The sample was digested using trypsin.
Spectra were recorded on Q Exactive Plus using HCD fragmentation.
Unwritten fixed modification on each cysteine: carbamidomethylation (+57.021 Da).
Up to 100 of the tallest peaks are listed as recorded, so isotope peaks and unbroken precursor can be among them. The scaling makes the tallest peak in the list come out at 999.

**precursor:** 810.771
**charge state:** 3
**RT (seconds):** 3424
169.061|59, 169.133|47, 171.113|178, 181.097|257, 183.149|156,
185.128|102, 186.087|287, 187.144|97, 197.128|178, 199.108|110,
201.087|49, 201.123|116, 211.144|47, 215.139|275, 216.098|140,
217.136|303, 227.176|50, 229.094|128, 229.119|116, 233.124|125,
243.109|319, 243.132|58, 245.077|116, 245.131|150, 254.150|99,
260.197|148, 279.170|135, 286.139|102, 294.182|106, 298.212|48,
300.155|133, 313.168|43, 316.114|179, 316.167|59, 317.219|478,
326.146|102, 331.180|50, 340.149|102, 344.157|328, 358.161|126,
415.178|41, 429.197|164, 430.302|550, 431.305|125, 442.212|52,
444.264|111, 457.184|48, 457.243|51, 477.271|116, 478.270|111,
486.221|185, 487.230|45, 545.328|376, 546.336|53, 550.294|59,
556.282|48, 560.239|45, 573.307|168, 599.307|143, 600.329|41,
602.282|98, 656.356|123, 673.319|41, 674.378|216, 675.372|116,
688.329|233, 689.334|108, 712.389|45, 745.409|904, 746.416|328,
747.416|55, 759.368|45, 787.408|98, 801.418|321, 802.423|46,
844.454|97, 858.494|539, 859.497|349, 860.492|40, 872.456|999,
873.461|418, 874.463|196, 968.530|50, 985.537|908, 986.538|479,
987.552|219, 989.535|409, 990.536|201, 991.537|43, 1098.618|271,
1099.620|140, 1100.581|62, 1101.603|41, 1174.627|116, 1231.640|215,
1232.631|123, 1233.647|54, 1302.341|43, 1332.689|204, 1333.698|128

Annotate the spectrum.
260.197 is y2, 317.219 is y3, 430.302 is y4, 545.328 is y5, 674.378 is y6, 745.409 is y7, 858.494 is y8, 989.535 is y9, 1174.627 is y11, 1231.640 is y12, 1332.689 is y13, 331.180 is b3, 444.264 is b4, 573.307 is b5, 688.329 is b6, 801.418 is b7, 872.456 is b8, 985.537 is b9, 1098.618 is b10, 656.356 is y6-H2O, 1100.581 is y10-NH3, 550.294 is y10-H2O^2+, 313.168 is b3-H2O, 556.282 is b5-NH3, 712.389 is b14-H2O^2+, 844.454 is a8, 171.113 is int. LG, 185.128 is int. IA, 186.087 is int. GQ, 187.144 is int. LT-CO, 197.128 is int. LT-H2O, 201.087 is int. AE, 201.123 is int. DI-CO, 215.139 is int. LT, 216.098 is int. TGG, 217.136 is int. ML-CO, 227.176 is int. IL, 229.119 is int. DI, 243.109 is int. GGQ, 243.132 is int. LE, 245.077 is int. ED, 245.131 is int. ML, 286.139 is int. DLG, 298.212 is int. IAI, 300.155 is int. DIA, 316.114 is int. AED, 316.167 is int. AML, 340.149 is int. LED-H2O, 344.157 is int. TGGQ, 358.161 is int. LED, 429.197 is int. EDIA, 431.305 is y4 M+1, 546.336 is y5 M+1, 689.334 is b6 M+1, 746.416 is y7 M+1, 747.416 is y7 M+2, 802.423 is b7 M+1, 859.497 is y8 M+1, 873.461 is b8 M+1, 874.463 is b8 M+2, 986.538 is b9 M+1, 990.536 is y9 M+1, 991.537 is y9 M+2, 1099.620 is b10 M+1, 1333.698 is y13 M+1

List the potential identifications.
KAMLEDIAILTGGQMIAEDLGIK
Est. probability: 99%

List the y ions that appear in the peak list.
y2, y3, y4, y5, y6, y7, y8, y9, y11, y12 and y13.